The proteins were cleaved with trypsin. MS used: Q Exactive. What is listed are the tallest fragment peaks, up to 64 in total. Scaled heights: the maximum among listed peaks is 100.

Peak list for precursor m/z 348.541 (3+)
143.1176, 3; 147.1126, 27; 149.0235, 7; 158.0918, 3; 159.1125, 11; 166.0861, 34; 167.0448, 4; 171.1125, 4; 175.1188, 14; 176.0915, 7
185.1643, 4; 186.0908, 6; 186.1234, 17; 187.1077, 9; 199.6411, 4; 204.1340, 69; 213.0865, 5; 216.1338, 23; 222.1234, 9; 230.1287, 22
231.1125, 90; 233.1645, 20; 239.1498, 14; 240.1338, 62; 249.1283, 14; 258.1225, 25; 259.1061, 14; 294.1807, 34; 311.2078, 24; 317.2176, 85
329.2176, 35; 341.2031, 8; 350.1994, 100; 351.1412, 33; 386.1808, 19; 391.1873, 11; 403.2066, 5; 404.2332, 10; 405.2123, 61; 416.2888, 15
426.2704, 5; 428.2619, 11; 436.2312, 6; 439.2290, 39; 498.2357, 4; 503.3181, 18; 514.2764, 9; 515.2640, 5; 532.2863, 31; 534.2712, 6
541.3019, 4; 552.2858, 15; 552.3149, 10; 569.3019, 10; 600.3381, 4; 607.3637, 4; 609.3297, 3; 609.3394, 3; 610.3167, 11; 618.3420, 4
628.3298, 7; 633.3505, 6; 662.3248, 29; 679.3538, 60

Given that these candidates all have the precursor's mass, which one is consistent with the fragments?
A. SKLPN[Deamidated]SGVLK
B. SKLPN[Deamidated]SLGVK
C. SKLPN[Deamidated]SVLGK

C fits best. b and y ions matched in the spectrum: 9 for A, 9 for B and 12 for C.

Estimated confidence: 99%
Peak identities: 147.1126 [y1]; 159.1125 [y3^2+]; 186.1234 [y2-H2O]; 187.1077 [y2-NH3]; 204.1340 [y2]; 216.1338 [b2]; 311.2078 [b3-H2O]; 317.2176 [y3]; 329.2176 [b3]; 416.2888 [y4]; 426.2704 [b4]; 503.3181 [y5]; 541.3019 [b5]; 600.3381 [y6-H2O]; 610.3167 [b6-H2O]; 618.3420 [y6]; 628.3298 [b6]